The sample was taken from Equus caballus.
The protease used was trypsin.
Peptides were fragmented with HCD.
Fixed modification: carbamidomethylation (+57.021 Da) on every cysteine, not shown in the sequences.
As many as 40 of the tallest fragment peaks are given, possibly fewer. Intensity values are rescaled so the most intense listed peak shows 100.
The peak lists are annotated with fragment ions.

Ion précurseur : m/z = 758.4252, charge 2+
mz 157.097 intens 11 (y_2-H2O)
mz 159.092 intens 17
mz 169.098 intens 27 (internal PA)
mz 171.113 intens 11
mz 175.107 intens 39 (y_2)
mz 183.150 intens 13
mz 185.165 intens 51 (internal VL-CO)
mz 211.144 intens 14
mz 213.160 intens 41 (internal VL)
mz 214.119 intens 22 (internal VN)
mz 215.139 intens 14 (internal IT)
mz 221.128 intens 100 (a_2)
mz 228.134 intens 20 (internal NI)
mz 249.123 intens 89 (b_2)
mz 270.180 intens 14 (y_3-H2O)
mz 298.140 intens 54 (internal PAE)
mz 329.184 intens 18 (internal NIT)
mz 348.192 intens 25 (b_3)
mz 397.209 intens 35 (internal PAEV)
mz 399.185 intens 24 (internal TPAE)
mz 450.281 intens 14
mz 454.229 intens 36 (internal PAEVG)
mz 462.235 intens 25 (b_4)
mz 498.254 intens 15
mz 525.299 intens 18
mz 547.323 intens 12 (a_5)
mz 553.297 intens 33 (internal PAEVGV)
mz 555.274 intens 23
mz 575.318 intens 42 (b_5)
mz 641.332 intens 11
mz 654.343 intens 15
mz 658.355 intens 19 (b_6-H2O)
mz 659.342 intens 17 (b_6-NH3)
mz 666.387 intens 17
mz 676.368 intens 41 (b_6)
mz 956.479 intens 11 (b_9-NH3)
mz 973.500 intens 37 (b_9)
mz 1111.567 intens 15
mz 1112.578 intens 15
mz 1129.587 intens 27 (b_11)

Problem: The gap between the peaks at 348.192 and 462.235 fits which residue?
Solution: Between the peaks lies a gap of 114.043, matching asparagine (N), for which the residue mass is 114.043.

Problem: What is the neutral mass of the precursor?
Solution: Result 1514.836 Da; calc: (m/z − 1.00728) × 2.

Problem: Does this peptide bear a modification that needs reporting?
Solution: None to report.

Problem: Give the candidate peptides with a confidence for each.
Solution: TFVNITPAEVGVLVG, 99%

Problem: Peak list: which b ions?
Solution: b2, b3, b4, b5, b6, b9 and b11.